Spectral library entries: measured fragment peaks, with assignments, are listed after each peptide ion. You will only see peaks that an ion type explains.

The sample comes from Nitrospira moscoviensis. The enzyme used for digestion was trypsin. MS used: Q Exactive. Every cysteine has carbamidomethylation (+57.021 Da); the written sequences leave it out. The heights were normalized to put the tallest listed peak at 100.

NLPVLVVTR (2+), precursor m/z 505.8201
70.066 89 imm. P
72.081 34 imm. V
74.060 7 imm. T
86.097 100 imm. L/I
87.056 12 a1
158.092 7 y1-NH3
169.133 37 int PV-CO
175.118 24 y1
183.149 21 int LP-CO
197.127 35 int PV
200.138 71 a2
211.143 11 int LP
228.133 14 b2
392.255 8 y7²⁺
474.300 9 y4
587.385 31 y5
783.501 34 y7
Assignment confidence: secure, 99%

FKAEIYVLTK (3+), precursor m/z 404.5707
84.045 6 imm. E-H2O
84.081 49 imm. K-NH3
86.097 74 imm. L/I
102.055 7 imm. E
120.080 47 imm. F
129.102 37 y1-H2O
130.086 14 y1-NH3
136.075 100 imm. Y
147.112 33 y1
201.087 7 int AE
213.159 7 int VL
215.138 6 int LT
230.148 11 y2-H2O
235.143 12 int YV-CO
248.159 47 y2
263.136 7 int YV
361.243 29 y3
460.308 12 y4
474.264 7 b8-NH3²⁺
476.251 6 b4
589.339 7 b5
Assignment confidence: secure, 99%